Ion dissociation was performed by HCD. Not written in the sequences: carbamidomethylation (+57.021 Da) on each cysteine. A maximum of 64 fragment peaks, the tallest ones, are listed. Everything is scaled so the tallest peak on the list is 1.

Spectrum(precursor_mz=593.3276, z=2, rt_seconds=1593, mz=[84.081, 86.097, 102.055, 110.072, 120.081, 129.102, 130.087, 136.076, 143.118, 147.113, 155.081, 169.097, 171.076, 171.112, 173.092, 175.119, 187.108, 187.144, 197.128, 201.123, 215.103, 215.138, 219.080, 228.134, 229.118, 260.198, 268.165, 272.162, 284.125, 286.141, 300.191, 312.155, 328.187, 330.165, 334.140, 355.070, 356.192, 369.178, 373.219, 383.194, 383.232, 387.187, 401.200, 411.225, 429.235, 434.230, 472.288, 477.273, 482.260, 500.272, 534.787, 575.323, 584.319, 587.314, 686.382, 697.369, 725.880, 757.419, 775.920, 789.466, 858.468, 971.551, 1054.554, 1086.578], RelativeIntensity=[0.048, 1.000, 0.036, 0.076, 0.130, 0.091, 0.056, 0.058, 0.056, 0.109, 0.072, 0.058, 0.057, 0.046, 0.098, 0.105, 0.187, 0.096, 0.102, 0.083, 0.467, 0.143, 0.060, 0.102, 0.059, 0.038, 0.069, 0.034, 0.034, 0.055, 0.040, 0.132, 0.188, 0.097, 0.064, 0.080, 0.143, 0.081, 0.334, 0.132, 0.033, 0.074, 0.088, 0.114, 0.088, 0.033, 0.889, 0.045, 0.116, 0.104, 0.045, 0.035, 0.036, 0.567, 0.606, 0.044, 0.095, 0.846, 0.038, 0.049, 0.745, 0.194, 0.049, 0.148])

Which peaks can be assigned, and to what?
- 175.119: y1
- 373.219: y3
- 472.288: y4
- 587.314: y5
- 686.382: y6
- 757.419: y7
- 858.468: y8
- 971.551: y9
- 1086.578: y10
- 215.103: b2
- 328.187: b3
- 429.235: b4
- 500.272: b5
- 356.192: y3-17
- 477.273: y9-18^2
- 534.787: y10-18^2
- 411.225: b4-18
- 482.260: b5-18
- 187.108: a2
- 300.191: a3
- 584.319: parent-18^2
- 143.118: int AV-28
- 155.081: int TA-18
- 171.112: int AV
- 173.092: int TA
- 187.144: int LT-28
- 197.128: int VP
- 201.123: int DL-28
- 215.138: int LT
- 229.118: int DL
- 272.162: int TAV
- 286.141: int AVD
- 312.155: int DVP
- 330.165: int DLT
- 387.187: int TAVD
- 401.200: int DLTA
- 86.097: imm. L/I

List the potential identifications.
VDLTAVDVPTR 0.99

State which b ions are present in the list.
b2, b3, b4 and b5.

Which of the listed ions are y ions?
y1, y3, y4, y5, y6, y7, y8, y9 and y10.

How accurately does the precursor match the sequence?
We calculate m/z 593.3273, so the error is +0.5 ppm.